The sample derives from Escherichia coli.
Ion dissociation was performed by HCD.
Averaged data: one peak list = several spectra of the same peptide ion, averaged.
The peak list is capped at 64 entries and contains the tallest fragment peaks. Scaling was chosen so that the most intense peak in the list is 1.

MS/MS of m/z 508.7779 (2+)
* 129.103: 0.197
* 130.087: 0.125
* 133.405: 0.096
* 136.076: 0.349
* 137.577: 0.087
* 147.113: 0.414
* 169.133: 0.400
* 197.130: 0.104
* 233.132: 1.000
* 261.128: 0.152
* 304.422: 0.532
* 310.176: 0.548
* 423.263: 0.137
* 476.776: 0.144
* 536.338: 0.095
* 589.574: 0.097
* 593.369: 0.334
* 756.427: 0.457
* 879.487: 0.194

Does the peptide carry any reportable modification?
Yes. What should be reported: oxidation on M1.

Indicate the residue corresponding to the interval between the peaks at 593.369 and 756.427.
Delta = 163.058; match: tyrosine (Y) (residue mass 163.063).

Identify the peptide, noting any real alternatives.
1. M(ox)LYGLIYK	high, 99%

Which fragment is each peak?
129.10 -> y1-H2O, 130.09 -> y1-NH3, 136.08 -> imm. Y, 147.11 -> y1, 197.13 -> b2-CH4SO, 233.13 -> a2, 261.13 -> b2, 310.18 -> y2, 423.26 -> y3, 476.78 -> p-CH4SO²⁺, 536.34 -> y4, 593.37 -> y5, 756.43 -> y6

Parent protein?
Putative glycosyltransferase WbbK (wbbK, P37751), residues 134 to 141.

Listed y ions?
y1, y2, y3, y4, y5 and y6.

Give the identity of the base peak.
Peak at m/z 233.132, assigned a2: the first 2 residues (ML), charge 1+, minus CO.